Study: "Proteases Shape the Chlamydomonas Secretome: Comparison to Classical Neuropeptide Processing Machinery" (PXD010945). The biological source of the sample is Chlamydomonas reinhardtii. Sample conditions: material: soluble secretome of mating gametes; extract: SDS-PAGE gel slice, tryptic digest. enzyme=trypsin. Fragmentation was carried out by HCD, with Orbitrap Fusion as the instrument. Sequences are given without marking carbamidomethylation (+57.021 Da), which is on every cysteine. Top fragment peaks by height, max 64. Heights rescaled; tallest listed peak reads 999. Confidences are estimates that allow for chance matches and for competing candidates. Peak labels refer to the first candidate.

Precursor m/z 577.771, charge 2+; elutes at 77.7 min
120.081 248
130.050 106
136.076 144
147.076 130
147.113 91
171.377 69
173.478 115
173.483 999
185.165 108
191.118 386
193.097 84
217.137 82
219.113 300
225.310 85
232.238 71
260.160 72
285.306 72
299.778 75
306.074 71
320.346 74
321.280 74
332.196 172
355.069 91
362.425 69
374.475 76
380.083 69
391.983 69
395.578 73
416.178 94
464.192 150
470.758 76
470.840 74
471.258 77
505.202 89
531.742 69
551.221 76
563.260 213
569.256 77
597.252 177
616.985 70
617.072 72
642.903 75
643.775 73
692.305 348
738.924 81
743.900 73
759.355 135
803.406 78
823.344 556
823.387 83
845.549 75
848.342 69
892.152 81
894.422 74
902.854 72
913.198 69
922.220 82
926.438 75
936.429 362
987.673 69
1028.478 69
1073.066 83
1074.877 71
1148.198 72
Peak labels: 823.344 is y6; 191.118 is a2; 936.429 is y7; 692.305 is y5; 219.113 is b2; 120.081 is immonium F; 563.260 is y4; 332.196 is b3; 464.192 is y3; 569.256 is precursor-NH3^2
Potential peptides:
- AFLMEVCER, 0.99
Backbone bonds with an ion: 5 of 8
Protein match: UTP--glucose-1-phosphate uridylyltransferase (CHLRE_04g229700v5, A8ITF3)
Position in protein: 235-243
Neutral mass: 1153.527 Da
Order taken from the database: A1-F2, C7-R9